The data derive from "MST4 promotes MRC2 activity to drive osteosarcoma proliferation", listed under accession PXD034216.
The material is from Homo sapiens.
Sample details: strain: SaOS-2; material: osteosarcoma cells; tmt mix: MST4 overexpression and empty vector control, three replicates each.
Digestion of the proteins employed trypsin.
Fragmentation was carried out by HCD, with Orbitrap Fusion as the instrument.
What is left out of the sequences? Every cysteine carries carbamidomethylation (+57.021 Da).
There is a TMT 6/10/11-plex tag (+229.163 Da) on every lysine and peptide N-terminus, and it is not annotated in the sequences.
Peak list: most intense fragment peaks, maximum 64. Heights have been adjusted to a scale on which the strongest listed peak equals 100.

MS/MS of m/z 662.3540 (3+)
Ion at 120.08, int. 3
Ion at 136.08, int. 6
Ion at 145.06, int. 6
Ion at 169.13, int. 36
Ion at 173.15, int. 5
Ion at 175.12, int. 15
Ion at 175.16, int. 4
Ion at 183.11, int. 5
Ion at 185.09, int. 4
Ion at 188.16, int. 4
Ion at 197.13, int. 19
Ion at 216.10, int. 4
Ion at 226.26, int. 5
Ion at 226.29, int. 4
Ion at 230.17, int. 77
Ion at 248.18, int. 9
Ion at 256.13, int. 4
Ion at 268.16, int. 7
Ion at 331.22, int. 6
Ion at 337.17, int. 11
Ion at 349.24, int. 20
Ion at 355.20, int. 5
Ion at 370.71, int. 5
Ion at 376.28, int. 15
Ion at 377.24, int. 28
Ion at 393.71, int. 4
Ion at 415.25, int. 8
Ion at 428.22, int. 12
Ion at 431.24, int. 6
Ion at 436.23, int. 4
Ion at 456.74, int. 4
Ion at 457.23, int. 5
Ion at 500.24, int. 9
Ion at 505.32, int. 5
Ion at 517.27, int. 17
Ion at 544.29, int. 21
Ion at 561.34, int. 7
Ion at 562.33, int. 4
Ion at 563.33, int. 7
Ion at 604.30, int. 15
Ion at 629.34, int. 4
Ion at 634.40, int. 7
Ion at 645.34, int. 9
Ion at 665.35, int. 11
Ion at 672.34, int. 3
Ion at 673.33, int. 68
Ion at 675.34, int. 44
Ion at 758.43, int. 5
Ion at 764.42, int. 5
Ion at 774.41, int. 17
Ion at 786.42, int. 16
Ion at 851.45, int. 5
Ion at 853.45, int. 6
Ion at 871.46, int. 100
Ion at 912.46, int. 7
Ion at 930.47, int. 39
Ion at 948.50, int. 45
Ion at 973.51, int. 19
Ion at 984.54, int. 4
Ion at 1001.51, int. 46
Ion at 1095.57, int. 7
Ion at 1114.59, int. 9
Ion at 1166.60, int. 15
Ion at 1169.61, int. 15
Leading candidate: GQEEISGALPVASPASSR
ID confidence: very high
Formula: C81[13C]4H142N23[15N]O30 | Precursor mass error: -1.3 ppm | Bonds covered: 12 of 17 | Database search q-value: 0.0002 | Protein match: Methionine synthase reductase (MTRR, Q9UBK8) | Protein's organism: Homo sapiens | Precursor neutral mass: 1984.040 Da | Order not fixed by the main ion series: G1-Q2, S6-G7, P14-S17
What each peak is:
Ion at 120.08, int. 3 unknown
Ion at 136.08, int. 6 unknown
Ion at 145.06, int. 6 internal-SG
Ion at 169.13, int. 36 internal-PV-CO
Ion at 173.15, int. 5 unknown
Ion at 175.12, int. 15 y1
Ion at 175.16, int. 4 unknown
Ion at 183.11, int. 5 unknown
Ion at 185.09, int. 4 internal-SP
Ion at 188.16, int. 4 unknown
Ion at 197.13, int. 19 internal-PV
Ion at 216.10, int. 4 internal-SGA
Ion at 226.26, int. 5 unknown
Ion at 226.29, int. 4 unknown
Ion at 230.17, int. 77 cleaved tag
Ion at 248.18, int. 9 unknown
Ion at 256.13, int. 4 internal-ASP
Ion at 268.16, int. 7 internal-PVA
Ion at 331.22, int. 6 unknown
Ion at 337.17, int. 11 unknown
Ion at 349.24, int. 20 unknown
Ion at 355.20, int. 5 internal-PVAS
Ion at 370.71, int. 5 unknown
Ion at 376.28, int. 15 unknown
Ion at 377.24, int. 28 unknown
Ion at 393.71, int. 4 unknown
Ion at 415.25, int. 8 b2
Ion at 428.22, int. 12 unknown
Ion at 431.24, int. 6 unknown
Ion at 436.23, int. 4 y9 2+
Ion at 456.74, int. 4 unknown
Ion at 457.23, int. 5 unknown
Ion at 500.24, int. 9 y5-NH3
Ion at 505.32, int. 5 unknown
Ion at 517.27, int. 17 y5
Ion at 544.29, int. 21 b3
Ion at 561.34, int. 7 unknown
Ion at 562.33, int. 4 unknown
Ion at 563.33, int. 7 unknown
Ion at 604.30, int. 15 y6
Ion at 629.34, int. 4 unknown
Ion at 634.40, int. 7 unknown
Ion at 645.34, int. 9 a4
Ion at 665.35, int. 11 unknown
Ion at 672.34, int. 3 unknown
Ion at 673.33, int. 68 b4
Ion at 675.34, int. 44 y7
Ion at 758.43, int. 5 a5
Ion at 764.42, int. 5 unknown
Ion at 774.41, int. 17 y8
Ion at 786.42, int. 16 b5
Ion at 851.45, int. 5 unknown
Ion at 853.45, int. 6 y9-H2O
Ion at 871.46, int. 100 y9
Ion at 912.46, int. 7 b7-H2O
Ion at 930.47, int. 39 b7
Ion at 948.50, int. 45 unknown
Ion at 973.51, int. 19 a8
Ion at 984.54, int. 4 y10
Ion at 1001.51, int. 46 b8
Ion at 1095.57, int. 7 y12-NH3
Ion at 1114.59, int. 9 b9
Ion at 1166.60, int. 15 unknown
Ion at 1169.61, int. 15 unknown